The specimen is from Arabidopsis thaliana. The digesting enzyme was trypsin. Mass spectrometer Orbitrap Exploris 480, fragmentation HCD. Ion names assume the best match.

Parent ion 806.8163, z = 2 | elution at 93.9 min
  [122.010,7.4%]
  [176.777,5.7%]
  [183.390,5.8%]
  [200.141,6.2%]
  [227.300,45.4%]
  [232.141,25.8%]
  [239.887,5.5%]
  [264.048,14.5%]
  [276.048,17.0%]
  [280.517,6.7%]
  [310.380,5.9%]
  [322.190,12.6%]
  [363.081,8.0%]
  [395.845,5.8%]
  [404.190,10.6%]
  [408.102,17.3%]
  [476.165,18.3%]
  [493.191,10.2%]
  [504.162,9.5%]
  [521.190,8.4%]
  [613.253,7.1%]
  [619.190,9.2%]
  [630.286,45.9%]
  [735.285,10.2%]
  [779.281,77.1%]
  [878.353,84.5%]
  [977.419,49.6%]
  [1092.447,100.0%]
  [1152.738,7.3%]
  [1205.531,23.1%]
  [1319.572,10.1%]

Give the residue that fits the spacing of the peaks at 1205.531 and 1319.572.
The spacing of 114.041 matches asparagine (N), whose residue mass is 114.043.

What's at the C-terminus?
The residue is arginine (R).

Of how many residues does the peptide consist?
A total of 15 residues.

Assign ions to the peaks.
232.141 y2 | 404.190 y4 | 630.286 y6 | 779.281 y7 | 878.353 y8 | 977.419 y9 | 1092.447 y10 | 1205.531 y11 | 1319.572 y12 | 408.102 b4 | 521.190 b5 | 735.285 b7 | 613.253 y6-NH3 | 276.048 b3-H2O | 504.162 b5-NH3 | 619.190 b6-NH3 | 493.191 a5 | 264.048 int(C(+45.99)N)

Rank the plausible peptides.
GSC(+45.99)NIDVVC(+45.99)PEGDGR (confidence 0.99)